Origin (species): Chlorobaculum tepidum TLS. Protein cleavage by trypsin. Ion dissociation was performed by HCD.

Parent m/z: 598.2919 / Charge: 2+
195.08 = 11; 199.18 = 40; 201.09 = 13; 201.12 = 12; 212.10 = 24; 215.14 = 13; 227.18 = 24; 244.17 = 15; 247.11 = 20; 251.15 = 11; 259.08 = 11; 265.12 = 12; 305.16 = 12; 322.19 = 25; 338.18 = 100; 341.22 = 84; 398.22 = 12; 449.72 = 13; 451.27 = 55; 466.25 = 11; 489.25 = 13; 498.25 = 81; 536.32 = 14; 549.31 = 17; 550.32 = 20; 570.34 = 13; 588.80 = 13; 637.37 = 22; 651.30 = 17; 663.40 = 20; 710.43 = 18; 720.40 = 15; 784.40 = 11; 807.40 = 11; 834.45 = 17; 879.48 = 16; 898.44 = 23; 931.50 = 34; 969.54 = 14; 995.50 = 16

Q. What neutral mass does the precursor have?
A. Taking the proton mass 1.00728 off the m/z and then multiplying by 2 gives 1194.569 Da.

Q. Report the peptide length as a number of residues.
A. A total of 10 residues.

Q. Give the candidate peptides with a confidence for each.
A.
* AEPNM(+15.99)TTIFR (very strong)

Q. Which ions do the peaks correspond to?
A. 201.09: b2, 305.16: y2-17, 322.19: y2, 449.72: y7(2+), 466.25: y8-64(2+), 489.25: y8-18(2+), 498.25: y8(2+), 536.32: y4, 637.37: y5, 720.40: y6-64, 784.40: y6, 834.45: y7-64, 898.44: y7, 931.50: y8-64, 995.50: y8

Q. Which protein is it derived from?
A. Purine nucleoside phosphorylase (deoD, Q8KBH2), residues 258 to 267.

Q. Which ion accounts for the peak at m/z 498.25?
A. Peak at m/z 498.25, assigned y8(2+): the last 8 residues (PNMTTIFR), charge 2+.

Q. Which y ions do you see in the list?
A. y2, y4, y5, y6, y7 and y8.

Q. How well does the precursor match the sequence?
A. Computed m/z 598.2924, giving -0.9 ppm error.